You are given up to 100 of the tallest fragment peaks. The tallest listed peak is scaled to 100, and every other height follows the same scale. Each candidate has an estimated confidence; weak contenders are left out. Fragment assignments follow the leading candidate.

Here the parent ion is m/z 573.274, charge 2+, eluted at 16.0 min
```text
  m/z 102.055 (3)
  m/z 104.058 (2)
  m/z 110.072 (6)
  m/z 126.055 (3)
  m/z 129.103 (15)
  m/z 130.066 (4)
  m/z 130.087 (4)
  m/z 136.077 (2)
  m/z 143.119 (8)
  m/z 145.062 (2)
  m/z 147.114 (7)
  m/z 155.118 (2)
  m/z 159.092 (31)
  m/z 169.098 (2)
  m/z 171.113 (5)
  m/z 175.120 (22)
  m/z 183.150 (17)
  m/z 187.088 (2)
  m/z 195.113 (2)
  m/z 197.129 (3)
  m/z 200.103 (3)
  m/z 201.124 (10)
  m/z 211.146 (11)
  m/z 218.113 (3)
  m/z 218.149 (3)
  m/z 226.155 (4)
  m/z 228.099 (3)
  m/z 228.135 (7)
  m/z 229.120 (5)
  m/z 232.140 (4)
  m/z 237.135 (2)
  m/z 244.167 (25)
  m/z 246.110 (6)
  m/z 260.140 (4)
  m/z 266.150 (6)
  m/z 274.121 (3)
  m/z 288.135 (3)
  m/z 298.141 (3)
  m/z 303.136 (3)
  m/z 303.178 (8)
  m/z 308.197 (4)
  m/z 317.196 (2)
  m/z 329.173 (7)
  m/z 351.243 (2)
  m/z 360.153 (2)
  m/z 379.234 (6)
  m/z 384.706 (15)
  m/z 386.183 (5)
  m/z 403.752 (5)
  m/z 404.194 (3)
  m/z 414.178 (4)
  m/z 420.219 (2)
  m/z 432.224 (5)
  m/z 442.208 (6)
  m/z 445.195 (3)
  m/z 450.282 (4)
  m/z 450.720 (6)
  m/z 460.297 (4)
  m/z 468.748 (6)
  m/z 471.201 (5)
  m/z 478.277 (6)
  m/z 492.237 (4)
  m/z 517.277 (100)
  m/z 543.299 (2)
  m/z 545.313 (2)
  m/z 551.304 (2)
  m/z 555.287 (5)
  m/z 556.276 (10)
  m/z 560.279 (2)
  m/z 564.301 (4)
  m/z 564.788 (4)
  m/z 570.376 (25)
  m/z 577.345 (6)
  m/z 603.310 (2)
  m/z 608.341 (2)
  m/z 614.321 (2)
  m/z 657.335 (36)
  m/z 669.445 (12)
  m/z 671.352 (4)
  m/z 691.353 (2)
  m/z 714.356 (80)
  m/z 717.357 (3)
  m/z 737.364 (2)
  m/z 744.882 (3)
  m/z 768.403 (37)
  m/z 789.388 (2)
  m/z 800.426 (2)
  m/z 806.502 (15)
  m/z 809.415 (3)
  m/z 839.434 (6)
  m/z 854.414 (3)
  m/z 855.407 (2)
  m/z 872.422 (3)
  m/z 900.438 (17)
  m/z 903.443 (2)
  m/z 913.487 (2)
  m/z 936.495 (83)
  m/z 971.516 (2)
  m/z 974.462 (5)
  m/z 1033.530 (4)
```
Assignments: 175.120 -> y1 +R; 232.140 -> y2 +G; 303.178 -> y3 +A; 432.224 -> y4 +E; 560.279 -> y5 +Q; 657.335 -> y6 +P; 329.173 -> y6++; 714.356 -> y7 +G; 900.438 -> y8 +W; 450.720 -> y8++; 145.062 -> b2 +SG; 246.110 -> b3 +T; 442.208 -> y8-NH3++; 492.237 -> y9-H2O++; 228.099 -> b3-H2O; 414.178 -> b4-H2O; 471.201 -> b5-H2O; 218.113 -> a3; 102.055 -> immonium E; 159.092 -> immonium W
Top hit: SGTWGPQEAGR - 0.99
Elemental formula: C48H72N16O17; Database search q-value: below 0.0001; Source protein: Glucose-6-phosphate 1-dehydrogenase (zwf, A0A4P6HU13); Measured neutral mass: 1144.533 Da
Probable co-eluting peptide: LPPAPGPAEAAR/2 at m/z 573.82, with 211.146 -> b2; 308.197 -> b3; 317.196 -> y3; 379.234 -> b4; 517.277 -> y5; 671.352 -> y7; 768.403 -> y8; 936.495 -> y10

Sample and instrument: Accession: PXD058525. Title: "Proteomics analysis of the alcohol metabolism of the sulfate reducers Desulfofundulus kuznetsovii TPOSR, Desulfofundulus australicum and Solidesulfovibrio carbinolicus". Experimental condition: material: cells; genotype: wild type; treatment: electron donor: methanol; dose: 20 mM; medium: sulfate basal medium with cobalt and vitamin B12; time: mid-exponential phase. Proteolysis was carried out with trypsin. Recorded with HCD fragmentation (instrument: Orbitrap Exploris 480).